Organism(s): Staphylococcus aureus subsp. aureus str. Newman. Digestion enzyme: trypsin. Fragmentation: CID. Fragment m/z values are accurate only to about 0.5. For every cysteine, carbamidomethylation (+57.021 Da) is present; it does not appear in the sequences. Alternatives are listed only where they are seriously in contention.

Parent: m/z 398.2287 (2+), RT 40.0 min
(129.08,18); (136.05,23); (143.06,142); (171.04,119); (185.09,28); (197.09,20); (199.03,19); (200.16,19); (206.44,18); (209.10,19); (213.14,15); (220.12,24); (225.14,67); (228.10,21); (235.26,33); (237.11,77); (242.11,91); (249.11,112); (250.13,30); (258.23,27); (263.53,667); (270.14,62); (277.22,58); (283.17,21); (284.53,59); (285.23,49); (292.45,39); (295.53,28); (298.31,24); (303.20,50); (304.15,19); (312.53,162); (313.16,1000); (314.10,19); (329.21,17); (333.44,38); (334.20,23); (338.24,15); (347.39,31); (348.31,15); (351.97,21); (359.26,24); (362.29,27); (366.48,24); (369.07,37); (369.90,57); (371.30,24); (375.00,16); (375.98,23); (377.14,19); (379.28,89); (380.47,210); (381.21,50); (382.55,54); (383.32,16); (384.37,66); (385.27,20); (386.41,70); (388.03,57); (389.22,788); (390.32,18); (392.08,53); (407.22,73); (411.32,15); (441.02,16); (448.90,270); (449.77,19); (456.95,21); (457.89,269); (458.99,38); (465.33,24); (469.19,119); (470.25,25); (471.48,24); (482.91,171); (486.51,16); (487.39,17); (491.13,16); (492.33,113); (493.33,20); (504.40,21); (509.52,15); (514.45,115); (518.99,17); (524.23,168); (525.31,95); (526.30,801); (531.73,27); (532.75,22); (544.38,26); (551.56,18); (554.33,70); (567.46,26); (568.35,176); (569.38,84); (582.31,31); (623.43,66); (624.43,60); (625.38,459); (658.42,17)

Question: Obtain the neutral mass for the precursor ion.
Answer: First m/z − 1.00728, then × 2: 794.443 Da.

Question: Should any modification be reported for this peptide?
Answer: Yes. To report: a heavy SILAC label on R7.

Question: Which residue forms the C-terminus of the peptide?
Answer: Residue: arginine (R).

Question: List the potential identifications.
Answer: GIVHFGR[+10.0083]
Match confidence: 0.99
Lower-ranked matches: none in contention

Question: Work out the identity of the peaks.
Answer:
y5 2+: 313.16
y4: 526.30
y4 2+: 263.53
y5: 625.38
a2: 143.06
b2: 171.04
y2: 242.11
a4: 379.28
b4: 407.22
b5: 554.33
y2-NH3: 225.14
b3: 270.14
y1: 185.09

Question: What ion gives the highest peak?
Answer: m/z 313.16 = y5 2+; the last 5 residues (VHFGR), charge 2+.

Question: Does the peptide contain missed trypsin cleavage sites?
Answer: None present.

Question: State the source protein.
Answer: Iron-sulfur cluster assembly SufBD family protein SAV0846 (SAV0846, Q99VF9), residues 358 to 364.

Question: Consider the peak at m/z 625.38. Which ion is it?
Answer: That peak, m/z 625.38, is y5: the last 5 residues (VHFGR), charge 1+.